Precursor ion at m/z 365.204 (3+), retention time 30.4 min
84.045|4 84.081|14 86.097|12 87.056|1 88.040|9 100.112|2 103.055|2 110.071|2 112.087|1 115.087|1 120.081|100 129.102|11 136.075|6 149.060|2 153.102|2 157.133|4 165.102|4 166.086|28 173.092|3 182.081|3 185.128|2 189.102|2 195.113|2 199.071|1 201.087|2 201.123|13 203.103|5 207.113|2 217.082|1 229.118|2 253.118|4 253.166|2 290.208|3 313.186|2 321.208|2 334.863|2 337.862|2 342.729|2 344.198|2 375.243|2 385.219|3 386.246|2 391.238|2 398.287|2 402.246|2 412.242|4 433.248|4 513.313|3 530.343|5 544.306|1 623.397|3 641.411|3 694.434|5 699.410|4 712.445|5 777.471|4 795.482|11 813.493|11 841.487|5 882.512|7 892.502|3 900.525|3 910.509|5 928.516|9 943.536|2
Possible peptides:
1. DLRKKAESF	confident
Molecular formula: C48H80N14O15
Calculated mass: 1092.5928 Da
Intensity explained: 70%
Backbone bonds with an ion: 7 of 8
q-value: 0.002
From protein: Shootin-1 (SHTN1, A0MZ66)
Location: 226-234
Protein's organism: Homo sapiens
Observed mass: 1092.590 Da
Annotation:
immonium E-H2O 84.045
immonium K-NH3 84.081
immonium L/I 86.097
a1 88.040
immonium R-NH3 112.087
immonium F 120.081
y1 166.086
int AE-CO 173.092
int ES-H2O 199.071
int AE 201.087
a2 201.123
int ES 217.082
b2 229.118
y2 253.118
b5²⁺ 321.208
b3 385.219
int LRK 398.287
b7-H2O²⁺ 412.242
y7²⁺ 433.248
b4 513.313
b5-H2O 623.397
b5 641.411
b6-H2O 694.434
b6 712.445
a7 813.493
b7 841.487
a8 900.525
b8-H2O 910.509
b8 928.516

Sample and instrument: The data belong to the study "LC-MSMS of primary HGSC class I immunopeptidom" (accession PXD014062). Origin (species): Homo sapiens. The sample: material: ovarian tumor tissue; clinical group: high-grade serous ovarian carcinoma; extract: MHC class I immunoprecipitated peptides (W6/32). No enzymatic digestion preceded the measurement of these peptides. Data acquired on Q Exactive HF.